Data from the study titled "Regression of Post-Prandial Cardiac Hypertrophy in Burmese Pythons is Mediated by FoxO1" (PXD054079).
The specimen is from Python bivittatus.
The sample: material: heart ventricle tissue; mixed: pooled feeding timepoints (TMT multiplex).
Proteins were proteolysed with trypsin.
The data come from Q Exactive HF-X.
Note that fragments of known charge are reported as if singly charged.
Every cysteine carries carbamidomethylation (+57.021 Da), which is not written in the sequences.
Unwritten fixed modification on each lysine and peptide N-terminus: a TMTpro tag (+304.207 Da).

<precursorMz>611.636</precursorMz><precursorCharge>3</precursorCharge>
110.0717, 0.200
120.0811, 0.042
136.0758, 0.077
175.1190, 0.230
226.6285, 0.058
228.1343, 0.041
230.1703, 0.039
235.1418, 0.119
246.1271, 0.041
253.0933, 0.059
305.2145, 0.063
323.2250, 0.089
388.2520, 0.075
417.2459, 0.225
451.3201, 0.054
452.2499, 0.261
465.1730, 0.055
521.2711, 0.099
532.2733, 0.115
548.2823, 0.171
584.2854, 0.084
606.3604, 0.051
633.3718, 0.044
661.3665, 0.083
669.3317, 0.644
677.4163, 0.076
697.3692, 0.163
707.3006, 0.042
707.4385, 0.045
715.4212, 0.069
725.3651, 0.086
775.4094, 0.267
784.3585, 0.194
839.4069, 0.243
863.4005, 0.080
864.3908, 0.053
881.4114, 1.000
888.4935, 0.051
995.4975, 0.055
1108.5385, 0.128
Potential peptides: {"M[Oxidation]CINLPDHDLER": "99%"}
Calculated monoisotopic mass: 1831.8881 Da; Bonds covered: 9 of 11; Protein match: Cytochrome b-c1 complex subunit 1, mitochondrial (LOC103055348, A0A9F2MWI5); Position in protein: 380-391; Species: Python bivittatus; Measured neutral mass: 1831.886 Da
Peaks accounted for: 110.07 = H immonium, 175.12 = y1, 228.13 = internal IN, 253.09 = internal DH, 305.21 = intact tag, 417.25 = y3, 452.25 = b1, 465.17 = internal PDHD, 532.27 = y4, 548.28 = b2-CH4SO, 584.29 = a2, 661.37 = b3-CH4SO, 669.33 = y5, 697.37 = a3, 707.30 = internal PDHDLE, 725.37 = b3, 775.41 = b4-CH4SO, 784.36 = y6, 839.41 = b4, 863.40 = y7-H2O, 864.39 = y7-NH3, 881.41 = y7, 888.49 = b5-CH4SO, 1108.54 = y9